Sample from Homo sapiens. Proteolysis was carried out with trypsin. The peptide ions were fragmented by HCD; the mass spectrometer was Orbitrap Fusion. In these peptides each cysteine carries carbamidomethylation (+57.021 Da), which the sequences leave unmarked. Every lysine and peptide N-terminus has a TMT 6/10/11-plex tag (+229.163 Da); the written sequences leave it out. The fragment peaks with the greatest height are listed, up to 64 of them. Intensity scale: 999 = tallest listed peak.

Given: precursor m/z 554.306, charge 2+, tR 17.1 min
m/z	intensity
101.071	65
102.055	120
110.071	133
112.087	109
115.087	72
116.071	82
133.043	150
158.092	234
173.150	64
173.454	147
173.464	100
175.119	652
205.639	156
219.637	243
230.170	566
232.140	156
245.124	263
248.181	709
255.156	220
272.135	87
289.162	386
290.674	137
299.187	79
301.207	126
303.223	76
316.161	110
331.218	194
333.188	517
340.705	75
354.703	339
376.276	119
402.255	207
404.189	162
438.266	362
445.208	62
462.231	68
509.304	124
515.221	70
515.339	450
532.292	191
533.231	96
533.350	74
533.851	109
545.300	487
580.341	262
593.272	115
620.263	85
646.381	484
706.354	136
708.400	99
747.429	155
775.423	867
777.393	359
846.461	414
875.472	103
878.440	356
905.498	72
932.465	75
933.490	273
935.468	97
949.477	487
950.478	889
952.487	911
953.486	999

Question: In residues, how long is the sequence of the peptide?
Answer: Length: 8 residues.

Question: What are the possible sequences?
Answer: TALMEASR - 99%

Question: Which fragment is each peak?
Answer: 102.055 (E immonium), 112.087 (R-NH3 immonium), 158.092 (y_1-NH3), 175.119 (y_1), 230.170 (cleaved tag), 245.124 (y_2-NH3), 303.223 (a_1), 316.161 (y_3-NH3), 331.218 (b_1), 333.188 (y_3), 402.255 (b_2), 445.208 (y_4-NH3), 462.231 (y_4), 515.339 (b_3), 545.300 (precursor-H2O^2+), 593.272 (y_5), 646.381 (b_4), 706.354 (y_6), 747.429 (a_5), 775.423 (b_5), 777.393 (y_7), 846.461 (b_6), 905.498 (a_7), 933.490 (b_7)

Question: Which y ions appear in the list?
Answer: y1, y3, y4, y5, y6 and y7.

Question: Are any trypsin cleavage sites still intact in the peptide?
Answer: It has none.

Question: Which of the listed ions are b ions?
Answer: b1, b2, b3, b4, b5, b6 and b7.

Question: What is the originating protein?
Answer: Ankyrin repeat and EF-hand domain-containing protein 1 (ANKEF1, Q9NU02), residues 187 to 194.